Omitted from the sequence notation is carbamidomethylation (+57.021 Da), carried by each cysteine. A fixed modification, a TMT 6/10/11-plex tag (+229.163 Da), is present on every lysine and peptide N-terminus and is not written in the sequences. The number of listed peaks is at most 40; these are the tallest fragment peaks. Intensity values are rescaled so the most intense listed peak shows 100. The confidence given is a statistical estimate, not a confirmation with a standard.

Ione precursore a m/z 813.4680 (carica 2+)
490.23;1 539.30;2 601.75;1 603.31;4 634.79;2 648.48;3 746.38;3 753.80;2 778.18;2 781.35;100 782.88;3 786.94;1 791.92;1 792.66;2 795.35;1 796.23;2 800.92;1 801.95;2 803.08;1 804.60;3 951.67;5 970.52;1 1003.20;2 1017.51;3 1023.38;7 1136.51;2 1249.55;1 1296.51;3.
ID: M[+15.9949]LLPSGSLFFLR - probable, 90%
Modified residues: oxidation on M1
Elemental formula: C74[13C]4H125N16[15N]O18S
Precursor mass error: +0.0 ppm
Explained intensity: 8%
Measured neutral mass: 1624.921 Da
Labelled peaks: b3 (603.31); precursor-H2O(2+) (804.60); y9 (1023.38)

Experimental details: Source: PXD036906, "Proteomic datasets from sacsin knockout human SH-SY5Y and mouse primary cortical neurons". Organism: Mus musculus. Proteolytic enzyme: trypsin. The experiment used CID for fragmentation. Fragment tolerance: 0.5 m/z.